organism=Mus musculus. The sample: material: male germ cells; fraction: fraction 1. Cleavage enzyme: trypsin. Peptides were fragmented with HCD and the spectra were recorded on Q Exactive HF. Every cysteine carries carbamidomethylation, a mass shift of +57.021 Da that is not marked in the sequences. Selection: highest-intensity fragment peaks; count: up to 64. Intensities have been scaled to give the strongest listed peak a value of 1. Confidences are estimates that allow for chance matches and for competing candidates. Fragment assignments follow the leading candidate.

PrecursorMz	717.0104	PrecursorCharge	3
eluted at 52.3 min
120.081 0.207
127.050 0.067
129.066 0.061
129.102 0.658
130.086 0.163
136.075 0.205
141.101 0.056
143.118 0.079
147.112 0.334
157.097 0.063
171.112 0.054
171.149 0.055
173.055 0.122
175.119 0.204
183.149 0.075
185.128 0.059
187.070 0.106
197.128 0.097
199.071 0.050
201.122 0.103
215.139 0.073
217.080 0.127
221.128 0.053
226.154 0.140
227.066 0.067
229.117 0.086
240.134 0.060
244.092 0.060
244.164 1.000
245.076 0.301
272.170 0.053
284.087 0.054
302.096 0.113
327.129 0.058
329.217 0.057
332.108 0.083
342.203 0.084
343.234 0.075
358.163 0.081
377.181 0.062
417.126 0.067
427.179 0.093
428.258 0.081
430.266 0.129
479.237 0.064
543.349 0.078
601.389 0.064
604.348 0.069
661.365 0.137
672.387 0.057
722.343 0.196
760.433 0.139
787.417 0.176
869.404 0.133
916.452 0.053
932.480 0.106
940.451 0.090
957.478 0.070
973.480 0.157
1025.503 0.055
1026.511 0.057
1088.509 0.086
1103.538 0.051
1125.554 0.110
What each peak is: [(120.081, "imm(F)"), (129.102, "y1-H2O"), (130.086, "y1-NH3"), (147.112, "y1"), (226.154, "y2-H2O"), (244.164, "y2"), (284.087, "internal GDE-H2O"), (302.096, "internal GDE"), (329.217, "b3"), (343.234, "y3"), (358.163, "internal DEI"), (377.181, "internal TFQ"), (417.126, "internal GDED"), (430.266, "y4"), (543.349, "y5"), (604.348, "b5"), (661.365, "b6"), (672.387, "y6"), (760.433, "b7"), (787.417, "y7"), (916.452, "y8"), (932.480, "b9"), (973.480, "y9"), (1088.509, "y10")]
First choice: KVTFQGVGDEDGEDEISVPK
Chance of being right: 99%
Mods: none
Monoisotopic mass: 2148.0223 Da
Error: -6.0 ppm
Intensity explained: 54%
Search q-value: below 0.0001
Source protein: CD2 antigen cytoplasmic tail-binding protein 2 (Cd2bp2, Q9CWK3)
Precursor neutral mass: 2148.009 Da